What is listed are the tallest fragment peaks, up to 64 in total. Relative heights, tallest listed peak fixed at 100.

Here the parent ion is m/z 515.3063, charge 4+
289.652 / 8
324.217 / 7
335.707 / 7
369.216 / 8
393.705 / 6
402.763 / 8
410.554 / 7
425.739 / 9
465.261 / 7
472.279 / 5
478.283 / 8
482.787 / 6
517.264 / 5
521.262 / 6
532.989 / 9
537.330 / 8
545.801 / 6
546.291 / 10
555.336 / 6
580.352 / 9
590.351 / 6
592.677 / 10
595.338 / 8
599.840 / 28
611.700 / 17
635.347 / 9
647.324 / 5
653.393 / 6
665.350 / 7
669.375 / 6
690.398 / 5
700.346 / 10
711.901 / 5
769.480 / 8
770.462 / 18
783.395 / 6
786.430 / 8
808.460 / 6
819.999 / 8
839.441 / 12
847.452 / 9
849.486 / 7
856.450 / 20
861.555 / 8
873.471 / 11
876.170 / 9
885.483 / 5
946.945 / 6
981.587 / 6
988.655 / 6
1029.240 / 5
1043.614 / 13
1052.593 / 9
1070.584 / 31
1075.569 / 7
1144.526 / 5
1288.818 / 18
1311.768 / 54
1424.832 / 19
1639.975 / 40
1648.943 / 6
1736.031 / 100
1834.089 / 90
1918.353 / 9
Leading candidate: PKPPTLIIKTIPGREELR
Estimated confidence: confident
Theoretical neutral mass: 2057.2361 Da
Precursor mass error: -19.4 ppm
Intensity explained: 40%
Protein's organism: Rattus norvegicus
Measured neutral mass: 2057.196 Da
Order not fixed by the main ion series: P1-K2, T10-I11, P12-R14, E15-R18
Explained peaks: {"369.216": "int(TIPG)", "546.291": "y(4)", "599.840": "y(10)++", "611.700": "y(16)+++", "769.480": "y(13)++", "819.999": "y(14)++", "839.441": "y(7)-NH3", "856.450": "y(7)", "988.655": "b(9)", "1052.593": "y(9)-H2O", "1070.584": "y(9)", "1311.768": "y(11)", "1424.832": "y(12)", "1736.031": "y(15)"}

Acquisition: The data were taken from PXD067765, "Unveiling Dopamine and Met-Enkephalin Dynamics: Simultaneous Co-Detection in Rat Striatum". Organism of origin: Rattus norvegicus. Fast-scan cyclic voltammetry at carbon microelectrodes was used to co-detect dopamine and met-enkephalin release in rat striatal slices under electrical stimulation of varying parameters. Peptides released from slices were captured on C18 microbeads and analysed by mass spectrometry to validate the enkephalin signals. Experimental condition: material: striatal slice releasate; extract: C18 microbead capture. These peptides were analyzed without prior protease digestion. Mass spectrometer used: timsTOF Pro 2.